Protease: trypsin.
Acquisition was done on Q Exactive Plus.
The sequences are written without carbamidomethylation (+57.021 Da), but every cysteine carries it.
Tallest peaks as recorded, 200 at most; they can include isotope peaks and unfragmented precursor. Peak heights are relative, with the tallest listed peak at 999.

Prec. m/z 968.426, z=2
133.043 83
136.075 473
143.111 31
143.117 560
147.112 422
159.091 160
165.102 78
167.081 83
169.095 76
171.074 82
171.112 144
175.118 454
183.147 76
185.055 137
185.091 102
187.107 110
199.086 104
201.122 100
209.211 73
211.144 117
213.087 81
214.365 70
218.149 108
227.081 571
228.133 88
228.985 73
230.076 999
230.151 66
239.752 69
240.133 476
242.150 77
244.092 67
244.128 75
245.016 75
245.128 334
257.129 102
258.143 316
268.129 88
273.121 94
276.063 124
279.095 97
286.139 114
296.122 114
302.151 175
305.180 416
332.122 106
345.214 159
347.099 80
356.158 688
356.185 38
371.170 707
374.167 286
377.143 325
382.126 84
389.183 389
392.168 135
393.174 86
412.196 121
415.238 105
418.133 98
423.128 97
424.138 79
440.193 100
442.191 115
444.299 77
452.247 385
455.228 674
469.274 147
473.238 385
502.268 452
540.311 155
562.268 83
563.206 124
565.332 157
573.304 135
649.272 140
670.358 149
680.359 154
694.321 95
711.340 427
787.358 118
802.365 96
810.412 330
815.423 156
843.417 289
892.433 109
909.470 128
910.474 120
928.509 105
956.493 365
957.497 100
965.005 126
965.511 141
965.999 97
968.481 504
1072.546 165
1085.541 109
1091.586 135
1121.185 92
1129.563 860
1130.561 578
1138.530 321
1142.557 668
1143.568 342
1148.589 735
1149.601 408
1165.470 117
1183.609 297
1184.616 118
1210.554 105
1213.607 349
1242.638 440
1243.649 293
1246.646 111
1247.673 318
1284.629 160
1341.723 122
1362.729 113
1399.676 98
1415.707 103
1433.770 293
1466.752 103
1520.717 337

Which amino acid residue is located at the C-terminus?
Lysine [K].

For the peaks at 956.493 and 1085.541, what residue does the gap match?
A difference of 129.048 is observed; it matches glutamate (E), residue mass 129.043.

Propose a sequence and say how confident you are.
#1 DNFCDAAGELYDLFSAK, probability 99%

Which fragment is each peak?
230.076: b2+ | 1142.557: y10+ | 136.075: imm(Y) | 147.112: y1+ | 305.180: y3+ | 452.247: y4+ | 956.493: y8+ | 1213.607: y11+ | 1143.568: y10+ isotope | 377.143: b3+ | 843.417: y7+ | 1284.629: y12+ | 565.332: y5+ | 680.359: y6+ | 1085.541: y9+ | 218.149: y2+ | 201.122: y2-NH3+ | 957.497: y8+ isotope | 1399.676: y13+ | 418.133: CDAA internal | 423.128: FCD internal | 133.043: imm(C(cam)) | 347.099: CDA internal

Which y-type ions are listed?
y1, y2, y3, y4, y5, y6, y7, y8, y9, y10, y11, y12 and y13.

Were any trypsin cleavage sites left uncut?
Missed sites: 0.

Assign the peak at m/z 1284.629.
The peak at m/z 1284.629 is assigned to y12+, which represents the last 12 residues (AAGELYDLFSAK), charge 1+.